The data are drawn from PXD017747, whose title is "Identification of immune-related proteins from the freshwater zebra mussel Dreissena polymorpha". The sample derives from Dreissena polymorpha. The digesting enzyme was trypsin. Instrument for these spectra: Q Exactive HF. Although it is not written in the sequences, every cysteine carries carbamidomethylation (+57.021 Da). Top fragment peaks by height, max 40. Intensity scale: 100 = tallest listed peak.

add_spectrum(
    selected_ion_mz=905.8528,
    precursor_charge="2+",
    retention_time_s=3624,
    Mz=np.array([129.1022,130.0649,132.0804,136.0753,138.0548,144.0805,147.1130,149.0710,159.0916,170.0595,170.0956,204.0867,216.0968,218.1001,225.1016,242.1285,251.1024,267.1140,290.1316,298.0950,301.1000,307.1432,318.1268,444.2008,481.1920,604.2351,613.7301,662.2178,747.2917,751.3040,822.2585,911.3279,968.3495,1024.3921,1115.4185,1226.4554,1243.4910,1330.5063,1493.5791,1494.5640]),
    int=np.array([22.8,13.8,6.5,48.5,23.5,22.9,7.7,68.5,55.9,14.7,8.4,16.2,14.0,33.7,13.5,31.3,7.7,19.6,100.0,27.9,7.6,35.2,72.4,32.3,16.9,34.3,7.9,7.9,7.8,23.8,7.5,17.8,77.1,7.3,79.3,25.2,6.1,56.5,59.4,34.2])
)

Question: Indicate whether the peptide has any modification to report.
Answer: Nope.

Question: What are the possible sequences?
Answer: WMYSQFGCFCHCK 0.99

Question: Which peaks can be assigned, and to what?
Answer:
147.1130,y1 +K
307.1432,y2 +C
444.2008,y3 +H
604.2351,y4 +C
751.3040,y5 +F
911.3279,y6 +C
968.3495,y7 +G
1115.4185,y8 +F
1243.4910,y9 +Q
1330.5063,y10 +S
1493.5791,y11 +Y
747.2917,y11^2
318.1268,b2 +WM
481.1920,b3 +Y
129.1022,y1-H2O
1226.4554,y9-NH3
613.7301,y9-NH3^2
290.1316,a2
216.0968,internal SQ
251.1024,internal YS
298.0950,internal CH
136.0753,imm. Y
159.0916,imm. W

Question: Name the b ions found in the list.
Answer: b2 and b3.

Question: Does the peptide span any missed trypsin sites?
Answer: No site was missed.